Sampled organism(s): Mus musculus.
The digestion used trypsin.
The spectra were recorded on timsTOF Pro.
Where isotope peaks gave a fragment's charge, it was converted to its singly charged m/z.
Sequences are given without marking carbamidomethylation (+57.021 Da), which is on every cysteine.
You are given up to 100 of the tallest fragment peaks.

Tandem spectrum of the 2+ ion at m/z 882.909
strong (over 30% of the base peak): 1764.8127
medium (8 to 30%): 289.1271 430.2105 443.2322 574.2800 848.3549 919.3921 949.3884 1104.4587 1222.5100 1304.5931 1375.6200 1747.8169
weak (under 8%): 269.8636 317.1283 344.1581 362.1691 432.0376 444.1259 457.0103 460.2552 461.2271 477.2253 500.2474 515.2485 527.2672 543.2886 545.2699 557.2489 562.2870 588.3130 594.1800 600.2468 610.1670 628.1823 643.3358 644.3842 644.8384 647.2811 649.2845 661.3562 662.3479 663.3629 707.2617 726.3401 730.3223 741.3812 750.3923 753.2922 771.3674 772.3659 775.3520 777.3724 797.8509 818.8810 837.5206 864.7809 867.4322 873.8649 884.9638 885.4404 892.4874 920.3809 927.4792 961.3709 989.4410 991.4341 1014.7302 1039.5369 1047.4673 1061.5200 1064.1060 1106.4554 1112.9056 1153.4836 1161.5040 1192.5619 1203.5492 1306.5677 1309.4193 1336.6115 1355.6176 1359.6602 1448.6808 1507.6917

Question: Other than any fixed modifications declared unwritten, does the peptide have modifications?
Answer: No, none.

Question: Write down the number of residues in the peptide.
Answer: A total of 16 residues.

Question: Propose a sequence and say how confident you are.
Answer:
* PYTVTVGQACNPAACR [almost certain]

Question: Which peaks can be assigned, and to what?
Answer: y4 at 477.2253, y5 at 574.2800, y7 at 848.3549, y8 at 919.3921, y9 at 1047.4673, y10 at 1104.4587, y11 at 1203.5492, y12 at 1304.5931, b3 at 362.1691, b5 at 562.2870, b6 at 661.3562, b13 at 1359.6602, y5-NH3 at 557.2489, b3-H2O at 344.1581, b4-H2O at 443.2322, b6-H2O at 643.3358

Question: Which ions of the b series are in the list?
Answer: b3, b5, b6 and b13.

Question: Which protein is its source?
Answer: Filamin-A (Flna, Q8BTM8), residues 469 to 484.

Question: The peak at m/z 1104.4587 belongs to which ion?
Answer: The signal at m/z 1104.4587 corresponds to y10, namely the last 10 residues (GQACNPAACR), charge 1+.